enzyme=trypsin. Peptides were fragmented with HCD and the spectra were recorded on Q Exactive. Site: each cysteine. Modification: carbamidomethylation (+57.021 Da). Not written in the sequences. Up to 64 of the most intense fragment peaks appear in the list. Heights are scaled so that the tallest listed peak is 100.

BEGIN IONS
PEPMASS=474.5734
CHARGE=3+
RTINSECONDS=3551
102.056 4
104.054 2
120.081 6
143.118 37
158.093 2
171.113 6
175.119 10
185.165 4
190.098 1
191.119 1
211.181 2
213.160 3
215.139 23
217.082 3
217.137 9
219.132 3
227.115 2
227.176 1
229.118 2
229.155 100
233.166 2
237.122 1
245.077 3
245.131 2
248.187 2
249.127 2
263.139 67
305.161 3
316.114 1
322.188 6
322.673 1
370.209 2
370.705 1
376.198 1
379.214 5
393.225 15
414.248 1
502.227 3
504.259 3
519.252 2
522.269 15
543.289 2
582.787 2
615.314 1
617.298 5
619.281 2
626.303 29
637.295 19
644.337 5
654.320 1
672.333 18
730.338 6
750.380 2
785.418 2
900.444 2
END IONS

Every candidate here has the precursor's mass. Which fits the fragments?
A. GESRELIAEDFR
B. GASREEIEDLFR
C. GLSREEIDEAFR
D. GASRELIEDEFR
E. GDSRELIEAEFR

It is C, GLSREEIDEAFR.

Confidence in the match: 99%
Labelled peaks: {"143.118": "a2", "626.303": "y10²⁺", "637.295": "y5", "672.333": "b6", "522.269": "y4", "393.225": "y3", "175.119": "y1", "120.081": "imm F", "171.113": "b2", "322.188": "y2", "617.298": "y10-H2O²⁺", "644.337": "a6", "102.056": "imm E", "504.259": "y4-H2O", "245.077": "int DE", "305.161": "y2-NH3", "502.227": "int SREE", "217.082": "int DE-CO", "750.380": "y6", "900.444": "b8", "785.418": "b7", "158.093": "y1-NH3", "229.118": "int ID", "543.289": "b5", "582.787": "y9²⁺", "619.281": "y5-H2O", "654.320": "b6-H2O", "316.114": "int DEA", "376.198": "y3-NH3", "414.248": "b4"}